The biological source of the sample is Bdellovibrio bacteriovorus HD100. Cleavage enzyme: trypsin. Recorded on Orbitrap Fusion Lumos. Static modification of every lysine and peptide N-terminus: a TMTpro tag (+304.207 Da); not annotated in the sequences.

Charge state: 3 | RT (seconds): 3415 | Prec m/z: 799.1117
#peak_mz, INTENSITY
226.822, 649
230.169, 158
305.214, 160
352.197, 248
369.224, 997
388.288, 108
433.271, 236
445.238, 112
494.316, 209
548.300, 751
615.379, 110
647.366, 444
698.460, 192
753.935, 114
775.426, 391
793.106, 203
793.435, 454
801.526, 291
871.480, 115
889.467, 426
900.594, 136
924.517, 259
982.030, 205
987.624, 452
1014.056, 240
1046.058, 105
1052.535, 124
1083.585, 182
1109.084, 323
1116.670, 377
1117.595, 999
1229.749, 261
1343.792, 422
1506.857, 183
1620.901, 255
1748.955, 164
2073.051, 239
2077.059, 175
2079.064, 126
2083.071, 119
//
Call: QDVQNYNLESVKPPR (almost certain, 99%)
Elemental formula: C93[13C]14H173N25[15N]4O32 | Monoisotopic mass: 2394.3153 Da | Source protein: Adventurous gliding motility protein U (B9G79_14345, A0A1Z3NB59) | Taxon: Bdellovibrio bacteriovorus | Neutral mass: 2394.313 Da | Order not fixed by the main ion series: P13-R15
Peak identities:
y3 369.22
y4 801.53
y5 900.59
y6 987.62
y6++ 494.32
y7 1116.67
y8 1229.75
y8++ 615.38
y9 1343.79
y10 1506.86
y10++ 753.94
y11 1620.90
y12 1748.96
y13++ 924.52
y14++ 982.03
b1 433.27
b2 548.30
b3 647.37
b4 775.43
b5 889.47
b6 1052.54
b12++ 1014.06
y3-NH3 352.20
prec-H2O+++ 793.11
prec-NH3+++ 793.44
cleaved tag 305.21